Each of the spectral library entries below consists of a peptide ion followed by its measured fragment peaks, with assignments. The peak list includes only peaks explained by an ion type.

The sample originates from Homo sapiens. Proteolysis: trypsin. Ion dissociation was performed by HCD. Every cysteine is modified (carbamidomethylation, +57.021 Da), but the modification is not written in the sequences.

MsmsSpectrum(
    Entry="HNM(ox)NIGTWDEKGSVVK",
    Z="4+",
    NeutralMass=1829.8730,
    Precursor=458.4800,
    peak_mz=np.array([110.072, 129.103, 130.087, 147.114, 159.093, 235.085, 246.183, 252.111, 257.099, 364.721, 376.129, 381.138, 399.147, 449.191, 471.296, 485.195, 489.307, 496.164, 513.191, 524.282, 594.313, 603.317, 617.400, 728.434, 746.446, 861.480, 1047.552]),
    abundance=np.array([18, 34, 27, 33, 31, 10, 16, 40, 9, 11, 6, 12, 16, 14, 9, 12, 33, 7, 100, 11, 14, 16, 14, 6, 16, 20, 7]),
    annotation=["Imm-H", "y1-H2O", "y1-NH3", "y1", "Imm-W", "b2-NH3", "y2", "b2", "b4^2", "y7-H2O^2", "NM(ox)N internal", "b3-H2O", "b3", "b4-CH4SO", "y5-H2O", "a4", "y5", "b4-NH3", "b4", "y9^2", "y11-H2O^2", "y11^2", "y6", "y7-H2O", "y7", "y8", "y9"]
)
Posterior probability: 99%

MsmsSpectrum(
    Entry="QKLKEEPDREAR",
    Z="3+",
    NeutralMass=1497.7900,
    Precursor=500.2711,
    peak_mz=np.array([101.072, 102.056, 112.087, 158.093, 175.119, 239.151, 240.134, 242.187, 246.157, 266.154, 286.152, 353.218, 363.681, 372.194, 375.202, 427.709, 436.715, 492.230, 494.268, 494.599, 531.306, 556.771, 565.285, 613.314, 618.322, 618.819, 621.827, 685.881, 726.355, 738.413, 984.441]),
    abundance=np.array([3, 6, 4, 4, 15, 23, 17, 4, 24, 15, 4, 7, 5, 30, 4, 4, 17, 4, 59, 100, 3, 3, 36, 5, 2, 3, 63, 3, 6, 2, 3]),
    annotation=["a1", "Imm-E", "Imm-R-NH3", "y1-NH3", "y1", "b2-H2O", "b2-NH3", "KL internal", "y2", "y4^2", "RE internal", "b3-NH3", "y6-NH3^2", "y6^2", "y3", "y7-H2O^2", "y7^2", "y8-H2O^2", "prec-H2O^3", "prec-NH3^3", "y4", "y9-NH3^2", "y9^2", "y10-NH3^2", "b10-H2O^2", "b10-NH3^2", "y10^2", "y11^2", "y6-NH3", "b6-H2O", "y8-NH3"]
)
Posterior probability: 99%

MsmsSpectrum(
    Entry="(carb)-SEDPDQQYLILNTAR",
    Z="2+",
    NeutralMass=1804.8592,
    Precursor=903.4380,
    peak_mz=np.array([131.044, 136.076, 175.118, 185.092, 213.086, 216.097, 217.082, 228.134, 229.130, 242.076, 245.076, 246.156, 328.116, 341.145, 347.204, 375.117, 444.219, 456.169, 461.246, 469.204, 557.303, 574.330, 632.267, 687.414, 800.496, 963.560, 1091.619, 1202.657, 1219.670, 1220.670, 1334.703]),
    abundance=np.array([6, 29, 39, 18, 45, 6, 24, 6, 6, 7, 6, 10, 4, 63, 21, 5, 8, 7, 53, 43, 8, 100, 16, 56, 62, 87, 43, 13, 14, 16, 15]),
    annotation=["b1", "Imm-Y", "y1", "DP-CO internal", "DP internal", "NT internal", "ED-CO internal", "LN internal", "y2-NH3", "b2-H2O", "ED internal", "y2", "DPD internal", "PDQ internal", "y3", "b3", "y4-NH3", "DPDQ internal", "y4", "PDQQ internal", "y5-NH3", "y5", "PDQQY internal", "y6", "y7", "y8", "y9", "y10-NH3", "y10", "y10 13C", "y11"]
)
Posterior probability: 99%